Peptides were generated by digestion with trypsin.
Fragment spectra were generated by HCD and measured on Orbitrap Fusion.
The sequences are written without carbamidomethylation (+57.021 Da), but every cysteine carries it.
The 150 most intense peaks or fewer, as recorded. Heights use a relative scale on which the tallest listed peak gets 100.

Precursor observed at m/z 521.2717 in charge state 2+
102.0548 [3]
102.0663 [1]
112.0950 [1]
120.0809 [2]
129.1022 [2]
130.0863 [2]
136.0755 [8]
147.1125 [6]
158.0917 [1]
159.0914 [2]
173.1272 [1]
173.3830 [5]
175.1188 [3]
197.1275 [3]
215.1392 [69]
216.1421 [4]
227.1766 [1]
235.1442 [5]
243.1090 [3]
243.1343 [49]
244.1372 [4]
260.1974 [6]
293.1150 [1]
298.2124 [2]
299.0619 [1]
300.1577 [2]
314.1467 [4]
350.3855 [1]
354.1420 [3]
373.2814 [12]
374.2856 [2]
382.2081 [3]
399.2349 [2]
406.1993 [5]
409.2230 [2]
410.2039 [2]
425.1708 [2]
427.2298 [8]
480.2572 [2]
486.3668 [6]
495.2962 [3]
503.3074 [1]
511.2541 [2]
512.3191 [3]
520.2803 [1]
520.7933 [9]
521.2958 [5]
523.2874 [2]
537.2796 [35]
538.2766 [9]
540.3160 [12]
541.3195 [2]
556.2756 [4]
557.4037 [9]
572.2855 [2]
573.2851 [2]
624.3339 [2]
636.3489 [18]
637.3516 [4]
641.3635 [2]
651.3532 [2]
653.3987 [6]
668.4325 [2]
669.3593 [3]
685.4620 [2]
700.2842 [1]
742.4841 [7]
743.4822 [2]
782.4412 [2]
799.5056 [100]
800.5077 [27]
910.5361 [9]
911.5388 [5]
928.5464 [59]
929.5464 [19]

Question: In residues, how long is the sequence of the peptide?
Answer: 9 residues.

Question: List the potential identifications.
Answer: LEYVGASFR [99%]

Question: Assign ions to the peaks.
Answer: y1 = 175.1188, y3 = 409.2230, y4 = 480.2572, y5 = 537.2796, y6 = 636.3489, b2 = 243.1343, b3 = 406.1993, y1-NH3 = 158.0917, a2 = 215.1392, imm. E = 102.0548, imm. F = 120.0809, imm. Y = 136.0755, a2 iso1 = 216.1421, b2 iso1 = 244.1372, y6 iso1 = 637.3516

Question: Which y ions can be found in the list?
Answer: y1, y3, y4, y5 and y6.

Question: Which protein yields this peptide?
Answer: Carbon monoxide dehydrogenase large chain (cutL1, A0A0D8FW69), residues 588 to 596.

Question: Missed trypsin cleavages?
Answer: No.